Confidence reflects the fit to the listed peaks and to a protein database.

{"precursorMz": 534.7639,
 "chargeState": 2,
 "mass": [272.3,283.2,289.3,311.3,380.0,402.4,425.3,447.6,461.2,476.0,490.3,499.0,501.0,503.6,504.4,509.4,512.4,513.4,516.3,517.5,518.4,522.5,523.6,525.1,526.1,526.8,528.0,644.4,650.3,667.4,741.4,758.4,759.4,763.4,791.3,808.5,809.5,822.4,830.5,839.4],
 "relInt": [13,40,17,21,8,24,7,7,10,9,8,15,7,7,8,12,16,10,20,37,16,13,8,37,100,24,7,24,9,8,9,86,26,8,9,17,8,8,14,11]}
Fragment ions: y2 +NR (289.3), y3 +L (402.4), y5 +NQ (644.4), y6 +N (758.4), y6 2+ (380.0), b2 +FY (311.3), b3 +N (425.3), b5 +NQ (667.4), y2-NH3 (272.3), y6-NH3 (741.4), b5-NH3 (650.3), b6-NH3 (763.4), a2 (283.2), p-H2O 2+ (526.1), y6 isotope (759.4)
Candidate: FYNNQLNR
Confidence: very strong, 99%
Other possibilities: n/a
Modifications: none
Molecular formula: C47H69N15O14
Calculated mass: 1067.5148 Da
Precursor mass error: -1.5 ppm
Intensity explained: 54%
From protein: Macrophage mannose receptor 1 (A0A8W8K803)
Protein positions: 184-191
Observed mass: 1067.513 Da
Order not shown by the fragments: F1-Y2, N4-Q5, N7-R8

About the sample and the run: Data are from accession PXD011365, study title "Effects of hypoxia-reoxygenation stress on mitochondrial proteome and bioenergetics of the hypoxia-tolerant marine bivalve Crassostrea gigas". The sample was sourced from Magallana gigas. Sample conditions: material: gill mitochondria; extract: phosphoprotein-enriched mitochondrial proteins. Digestion protease: trypsin. Fragment tolerance: 0.5 m/z.